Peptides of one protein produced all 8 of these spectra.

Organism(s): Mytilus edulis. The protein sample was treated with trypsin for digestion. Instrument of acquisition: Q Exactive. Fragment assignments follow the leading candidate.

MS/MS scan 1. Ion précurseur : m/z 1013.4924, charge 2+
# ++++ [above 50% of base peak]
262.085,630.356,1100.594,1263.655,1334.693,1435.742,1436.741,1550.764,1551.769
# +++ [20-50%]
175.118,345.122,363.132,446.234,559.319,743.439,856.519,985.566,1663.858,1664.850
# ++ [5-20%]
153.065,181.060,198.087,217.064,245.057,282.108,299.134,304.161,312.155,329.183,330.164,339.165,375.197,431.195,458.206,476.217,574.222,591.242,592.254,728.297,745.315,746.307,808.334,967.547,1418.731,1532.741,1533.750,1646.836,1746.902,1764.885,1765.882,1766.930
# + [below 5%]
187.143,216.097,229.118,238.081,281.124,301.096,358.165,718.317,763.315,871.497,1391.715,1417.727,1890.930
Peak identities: 175.118: y1 | 304.161: y2 | 375.197: y3 | 446.234: y4 | 559.319: y5 | 630.356: y6 | 743.439: y7 | 856.519: y8 | 985.566: y9 | 1100.594: y10 | 1263.655: y11 | 1334.693: y12 | 1435.742: y13 | 1550.764: y14 | 1663.858: y15 | 1764.885: y16 | 262.085: b2 | 363.132: b3 | 476.217: b4 | 591.242: b5 | 967.547: y9-H2O | 1417.727: y13-H2O | 1533.750: y14-NH3 | 1646.836: y15-NH3 | 198.087: b2-CH4SO | 245.057: b2-NH3 | 299.134: b3-CH4SO | 345.122: b3-H2O | 458.206: b4-H2O | 745.315: b7-H2O | 746.307: b7-NH3 | 216.097: int NT | 229.118: int LD | 312.155: int TLD-H2O | 329.183: int NTL | 330.164: int TLD | 1436.741: y13 isotope | 1551.769: y14 isotope | 1664.850: y15 isotope | 1765.882: y16 isotope
Possible sequences: {"M[+15.9949]NTLDTAYDELIALAAER": 0.99}

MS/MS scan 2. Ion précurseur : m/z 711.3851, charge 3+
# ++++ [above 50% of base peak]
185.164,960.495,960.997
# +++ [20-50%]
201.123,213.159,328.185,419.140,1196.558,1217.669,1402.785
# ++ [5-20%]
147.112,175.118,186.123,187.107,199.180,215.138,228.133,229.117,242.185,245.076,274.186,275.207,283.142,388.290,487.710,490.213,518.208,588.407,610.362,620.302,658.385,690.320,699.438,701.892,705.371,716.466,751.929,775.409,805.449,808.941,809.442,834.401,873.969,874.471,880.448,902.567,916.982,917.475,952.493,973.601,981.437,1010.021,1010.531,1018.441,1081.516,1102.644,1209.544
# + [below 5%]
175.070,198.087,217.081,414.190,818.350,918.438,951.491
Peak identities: 147.112: y1 | 275.207: y2 | 388.290: y3 | 588.407: y5 | 716.466: y6 | 902.567: y8 | 973.601: y9 | 1102.644: y10 | 1217.669: y11 | 1402.785: y13 | 701.892: y13++ | 808.941: y15++ | 916.982: y17++ | 960.495: y18++ | 1010.021: y19++ | 213.159: b2 | 699.438: y6-NH3 | 951.491: y18-H2O++ | 185.164: a2 | 175.070: int SS | 186.123: int GK | 187.107: int VS | 201.123: int SL | 217.081: int SE | 228.133: int VQ | 242.185: int LK | 245.076: int ED | 419.140: int SSED | 960.997: y18++ isotope | 1010.531: y19++ isotope
Possible sequences: {"LVSSEDVGKDEASVQSLLKK": 0.99}

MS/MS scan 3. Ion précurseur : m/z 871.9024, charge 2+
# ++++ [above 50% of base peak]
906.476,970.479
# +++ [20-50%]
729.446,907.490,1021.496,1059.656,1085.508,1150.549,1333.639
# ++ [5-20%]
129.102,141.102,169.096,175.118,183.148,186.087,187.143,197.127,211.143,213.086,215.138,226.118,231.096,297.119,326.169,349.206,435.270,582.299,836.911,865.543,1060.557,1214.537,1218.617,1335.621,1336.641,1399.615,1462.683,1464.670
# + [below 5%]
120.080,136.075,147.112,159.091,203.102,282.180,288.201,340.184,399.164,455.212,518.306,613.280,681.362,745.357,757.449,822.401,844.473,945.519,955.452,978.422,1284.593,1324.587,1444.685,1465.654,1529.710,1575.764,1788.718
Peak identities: 175.118: y1 | 288.201: y2 | 435.270: y3 | 582.299: y4 | 745.357: y5 | 970.479: y7 | 1085.508: y8 | 1214.537: y9 | 1399.615: y11 | 215.138: b2 | 518.306: y4-CH4SO | 906.476: y7-CH4SO | 1150.549: y9-CH4SO | 1324.587: y10-H2O | 1335.621: y11-CH4SO | 1464.670: y12-CH4SO | 197.127: b2-H2O | 326.169: b3-H2O | 187.143: a2 | 120.080: immonium F | 136.075: immonium Y
Possible sequences: {"ITEGQEDPQYM[+15.9949]FLR": 0.99}

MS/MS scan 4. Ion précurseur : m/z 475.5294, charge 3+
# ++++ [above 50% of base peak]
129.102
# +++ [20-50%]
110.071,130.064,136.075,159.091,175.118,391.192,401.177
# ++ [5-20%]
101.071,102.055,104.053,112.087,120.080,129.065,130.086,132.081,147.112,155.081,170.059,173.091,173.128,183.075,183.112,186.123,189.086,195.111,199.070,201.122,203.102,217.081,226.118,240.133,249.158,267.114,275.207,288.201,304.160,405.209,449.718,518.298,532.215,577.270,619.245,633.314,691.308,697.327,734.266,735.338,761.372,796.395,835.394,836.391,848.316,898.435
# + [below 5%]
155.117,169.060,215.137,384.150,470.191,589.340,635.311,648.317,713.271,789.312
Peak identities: 175.118: y1 | 304.160: y2 | 391.192: y3 | 577.270: y4 | 691.308: y5 | 401.177: b3 | 532.215: b4 | 619.245: b5 | 848.316: b7 | 789.312: y6-NH3 | 384.150: b3-NH3 | 102.055: immonium E | 104.053: immonium M | 112.087: immonium R-NH3 | 159.091: immonium W
Possible sequences: {"REDMSDNWSER": 0.90}

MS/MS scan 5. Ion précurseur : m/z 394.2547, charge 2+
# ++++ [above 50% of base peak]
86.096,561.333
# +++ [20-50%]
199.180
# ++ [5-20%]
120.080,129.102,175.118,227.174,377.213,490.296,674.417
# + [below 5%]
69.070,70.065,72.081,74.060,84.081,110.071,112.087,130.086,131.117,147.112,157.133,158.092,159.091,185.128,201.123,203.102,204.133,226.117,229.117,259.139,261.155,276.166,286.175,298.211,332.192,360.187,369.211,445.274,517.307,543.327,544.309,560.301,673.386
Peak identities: 175.118: y1 | 276.166: y2 | 377.213: y3 | 490.296: y4 | 561.333: y5 | 674.417: y6 | 227.174: b2 | 298.211: b3 | 158.092: y1-NH3 | 259.139: y2-NH3 | 360.187: y3-NH3 | 543.327: y5-H2O | 544.309: y5-NH3 | 199.180: a2 | 157.133: int IA-CO | 185.128: int IA | 203.102: int TT | 286.175: int ALT | 74.060: immonium T | 86.096: immonium L/I | 112.087: immonium R-NH3
Possible sequences: {"LIALTTR": 0.99}

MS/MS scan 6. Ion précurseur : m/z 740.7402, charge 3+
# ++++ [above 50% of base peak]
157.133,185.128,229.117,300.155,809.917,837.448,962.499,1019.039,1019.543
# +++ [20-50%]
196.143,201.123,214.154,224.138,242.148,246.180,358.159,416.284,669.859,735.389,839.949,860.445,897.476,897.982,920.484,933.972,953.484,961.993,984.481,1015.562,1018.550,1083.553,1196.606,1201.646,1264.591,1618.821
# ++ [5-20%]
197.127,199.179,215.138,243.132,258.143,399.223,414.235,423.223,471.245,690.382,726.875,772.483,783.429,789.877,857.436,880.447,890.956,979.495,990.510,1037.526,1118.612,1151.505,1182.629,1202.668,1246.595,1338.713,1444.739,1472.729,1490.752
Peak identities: 246.180: y2 | 416.284: y4 | 772.483: y7 | 1015.562: y9 | 1201.646: y10 | 1338.713: y11 | 669.859: y11++ | 726.875: y12++ | 783.429: y13++ | 839.949: y14++ | 897.476: y15++ | 961.993: y16++ | 1018.550: y17++ | 185.128: b2 | 1019.543: b9 | 1037.526: b18++ | 953.484: y16-NH3++ | 979.495: b17-NH3++ | 157.133: a2 | 358.159: int IED | 414.235: int KDAV | 471.245: int LIED | 897.982: y15++ isotope | 962.499: y16++ isotope
Possible sequences: {"ALIEDLLNHWQDLKDAVVK": 0.99}

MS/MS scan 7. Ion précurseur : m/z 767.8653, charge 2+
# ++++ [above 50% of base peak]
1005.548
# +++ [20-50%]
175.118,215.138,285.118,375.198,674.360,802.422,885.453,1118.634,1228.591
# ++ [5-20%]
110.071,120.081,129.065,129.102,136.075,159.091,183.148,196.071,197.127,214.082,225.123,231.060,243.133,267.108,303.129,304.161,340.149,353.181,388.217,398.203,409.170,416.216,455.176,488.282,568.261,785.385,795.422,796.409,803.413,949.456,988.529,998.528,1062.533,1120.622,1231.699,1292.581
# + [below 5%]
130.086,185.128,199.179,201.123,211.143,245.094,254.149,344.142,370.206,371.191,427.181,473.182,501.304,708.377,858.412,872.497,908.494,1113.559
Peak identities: 175.118: y1 | 304.161: y2 | 375.198: y3 | 488.282: y4 | 674.360: y5 | 802.422: y6 | 949.456: y7 | 1062.533: y8 | 1292.581: y10 | 243.133: b2 | 473.182: b4 | 785.385: y6-NH3 | 885.453: y7-CH4SO | 1113.559: y9-CH4SO | 1228.591: y10-CH4SO | 225.123: b2-H2O | 340.149: b3-H2O | 455.176: b4-H2O | 568.261: b5-H2O | 215.138: a2 | 344.142: int IDD | 159.091: immonium W
Possible sequences: {"EIDDLM[+15.9949]QWIAER": 0.99}

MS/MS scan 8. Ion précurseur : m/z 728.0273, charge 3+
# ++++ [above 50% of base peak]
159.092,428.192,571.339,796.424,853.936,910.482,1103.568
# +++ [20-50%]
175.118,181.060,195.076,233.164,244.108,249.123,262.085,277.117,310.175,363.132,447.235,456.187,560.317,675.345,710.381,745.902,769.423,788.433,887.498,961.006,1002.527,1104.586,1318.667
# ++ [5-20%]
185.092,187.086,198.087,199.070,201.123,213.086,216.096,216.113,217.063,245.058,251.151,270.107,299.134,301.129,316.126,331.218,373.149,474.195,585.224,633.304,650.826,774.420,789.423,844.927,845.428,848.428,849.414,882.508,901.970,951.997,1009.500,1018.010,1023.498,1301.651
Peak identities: 175.118: y1 | 331.218: y2 | 571.339: y10++ | 710.381: y12++ | 745.902: y13++ | 796.424: y14++ | 853.936: y15++ | 910.482: y16++ | 961.006: y17++ | 1018.010: y18++ | 262.085: b2 | 363.132: b3 | 769.423: y7-NH3 | 882.508: y8-NH3 | 844.927: y15-H2O++ | 845.428: y15-NH3++ | 901.970: y16-NH3++ | 951.997: y17-H2O++ | 1009.500: y18-NH3++ | 198.087: b2-CH4SO | 245.058: b2-NH3 | 299.134: b3-CH4SO | 216.096: int NT
Possible sequences: {"M[+15.9949]NTLDTAYDELIALAAERR": 0.90}
Apparently also in the isolation window: ETGWEFISQTDVLDLHYK (3+, m/z 727.69): 310.175: y2 | 447.235: y3 | 474.195: b4 | 560.317: y4 | 675.345: y5 | 788.433: y6 | 887.498: y7 | 1002.527: y8 | 1103.568: y9 | 1318.667: y11

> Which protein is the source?
Spectrin beta chain (MEDL_33066, A0A8S3SNE2).